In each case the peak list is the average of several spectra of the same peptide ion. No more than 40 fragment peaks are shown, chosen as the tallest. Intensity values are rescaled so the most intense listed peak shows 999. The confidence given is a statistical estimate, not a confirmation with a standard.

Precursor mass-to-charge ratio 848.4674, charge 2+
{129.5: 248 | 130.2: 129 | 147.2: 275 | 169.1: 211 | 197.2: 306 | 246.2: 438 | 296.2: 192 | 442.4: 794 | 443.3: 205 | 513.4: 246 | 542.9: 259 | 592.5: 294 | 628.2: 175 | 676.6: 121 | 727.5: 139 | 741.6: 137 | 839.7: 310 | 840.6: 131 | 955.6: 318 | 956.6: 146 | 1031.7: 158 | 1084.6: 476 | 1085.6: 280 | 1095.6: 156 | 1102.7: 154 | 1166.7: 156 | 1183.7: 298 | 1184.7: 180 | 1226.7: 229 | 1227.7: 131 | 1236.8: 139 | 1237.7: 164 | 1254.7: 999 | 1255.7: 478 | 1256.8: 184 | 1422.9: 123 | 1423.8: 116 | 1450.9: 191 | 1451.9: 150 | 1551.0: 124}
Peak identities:
- y1, 147.2
- y2, 246.2
- y4, 442.4
- y7, 741.6
- b6, 727.5
- b8, 955.6
- b11, 1254.7
- b11^2+, 628.2
- b12^2+, 676.6
- b13, 1450.9
- y1-17, 130.2
- b11-18, 1236.8
- b11-17, 1237.7
- a11, 1226.7
- b4 or y5, 513.4
- y10^2+ or b9^2+, 542.9
- y11^2+ or b10^2+, 592.5
- y10 or b9, 1084.6
- b10-17 or y11-17, 1166.7
- b10 or y11, 1183.7
- precursor-18^2+, 839.7
- y4 isotope, 443.3
- b8 isotope, 956.6
- b11 isotope, 1255.7
- b13 isotope, 1451.9
Hits: {"EQVRVDIDEVAPVVK": "98%"}
Modifications: none
Calculated mass: 1694.9203 Da
Cleavages seen: 6 of 14

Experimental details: The sample under study is from Zea mays. Tandem mass spectra were obtained by HCD. Fragments were measured at unit resolution, so match them within 0.5 m/z.